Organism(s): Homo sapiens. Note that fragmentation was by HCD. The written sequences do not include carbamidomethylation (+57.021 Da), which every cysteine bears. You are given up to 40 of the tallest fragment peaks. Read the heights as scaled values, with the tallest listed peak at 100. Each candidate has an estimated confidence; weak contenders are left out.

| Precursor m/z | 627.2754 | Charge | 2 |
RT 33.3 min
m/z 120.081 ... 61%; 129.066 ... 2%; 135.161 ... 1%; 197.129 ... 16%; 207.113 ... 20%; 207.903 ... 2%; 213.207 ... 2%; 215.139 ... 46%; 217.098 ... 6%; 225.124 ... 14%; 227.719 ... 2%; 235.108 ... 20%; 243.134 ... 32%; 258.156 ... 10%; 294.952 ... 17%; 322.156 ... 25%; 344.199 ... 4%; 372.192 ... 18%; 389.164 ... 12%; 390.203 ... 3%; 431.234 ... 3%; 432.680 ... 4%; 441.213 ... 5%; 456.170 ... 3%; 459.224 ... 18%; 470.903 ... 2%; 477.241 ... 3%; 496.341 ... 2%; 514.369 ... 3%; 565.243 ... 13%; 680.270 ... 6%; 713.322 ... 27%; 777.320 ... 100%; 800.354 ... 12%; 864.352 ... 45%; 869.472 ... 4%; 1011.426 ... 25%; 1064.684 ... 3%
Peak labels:
322.16 → y(2)
565.24 → y(4)
680.27 → y(5)
777.32 → y(6)
389.16 → y(6)++
864.35 → y(7)
432.68 → y(7)++
1011.43 → y(8)
243.13 → b(2)
390.20 → b(3)
477.24 → b(4)
258.16 → y(2)-CH4SO
713.32 → y(6)-CH4SO
225.12 → b(2)-H2O
372.19 → b(3)-H2O
459.22 → b(4)-H2O
800.35 → b(7)-NH3
215.14 → a(2)
207.11 → int. FS-CO
217.10 → int. FS-H2O
235.11 → int. FS
456.17 → int. PDQD
120.08 → imm. F
Match: ELFSPDQDM(ox)R
Confidence: 99%
Modified residues: oxidation on M9 | Chemical formula: C52H80N14O20S | Precursor mass error: -2.5 ppm | Protein: Uteroglobin (SCGB1A1, P11684) | Organism: Homo sapiens